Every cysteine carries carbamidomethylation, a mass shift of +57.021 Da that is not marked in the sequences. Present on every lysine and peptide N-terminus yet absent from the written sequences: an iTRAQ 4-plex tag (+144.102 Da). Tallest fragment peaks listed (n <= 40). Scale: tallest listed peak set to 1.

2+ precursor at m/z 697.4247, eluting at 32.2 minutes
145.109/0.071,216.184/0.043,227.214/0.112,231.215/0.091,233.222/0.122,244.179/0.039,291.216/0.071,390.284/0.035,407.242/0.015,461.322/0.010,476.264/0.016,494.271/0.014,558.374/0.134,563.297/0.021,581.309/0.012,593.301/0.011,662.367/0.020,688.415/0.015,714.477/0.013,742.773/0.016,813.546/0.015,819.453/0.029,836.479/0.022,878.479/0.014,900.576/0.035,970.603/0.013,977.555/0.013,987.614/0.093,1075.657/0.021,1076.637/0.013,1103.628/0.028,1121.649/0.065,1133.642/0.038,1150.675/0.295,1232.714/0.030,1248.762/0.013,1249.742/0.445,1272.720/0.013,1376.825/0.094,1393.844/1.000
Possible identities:
  VYSSVRPAVK (secure)
Elemental formula: C58[13C]6H108N16[15N]2O16 | Bond coverage: 9 of 9 | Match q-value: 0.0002 | Observed mass: 1392.835 Da | Order taken from the database: none
Interpreted peaks:
| m/z | ion |
|---|---|
| 291.216 | y1 |
| 390.284 | y2 |
| 461.322 | y3 |
| 558.374 | y4 |
| 714.477 | y5 |
| 813.546 | y6 |
| 900.576 | y7 |
| 987.614 | y8 |
| 1150.675 | y9 |
| 244.179 | b1 |
| 407.242 | b2 |
| 494.271 | b3 |
| 581.309 | b4 |
| 836.479 | b6 |
| 1103.628 | b9 |
| 1133.642 | y9-NH3 |
| 476.264 | b3-H2O |
| 563.297 | b4-H2O |
| 662.367 | b5-H2O |
| 819.453 | b6-NH3 |
| 216.184 | a1 |
| 688.415 | parent-H2O^2+ |
| 1393.844 | parent |
| 145.109 | cleaved tag |

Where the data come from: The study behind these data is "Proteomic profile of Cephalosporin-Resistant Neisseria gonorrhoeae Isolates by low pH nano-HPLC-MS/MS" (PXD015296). The sample material stems from Neisseria gonorrhoeae. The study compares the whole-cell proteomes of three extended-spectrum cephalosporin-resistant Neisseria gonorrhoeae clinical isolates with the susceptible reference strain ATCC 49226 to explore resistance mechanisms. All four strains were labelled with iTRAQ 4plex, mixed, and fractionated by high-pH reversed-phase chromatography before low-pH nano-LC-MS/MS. Recorded for this sample: material: cells; medium: GC agar; time: 20 h growth; extract: whole-cell lysate, tryptic peptides; itraq channels: reference strain ATCC 49226 (114) and three cephalosporin-resistant clinical isolates (115, 116, 117). The peptides result from digestion with trypsin. Data acquired on Q Exactive.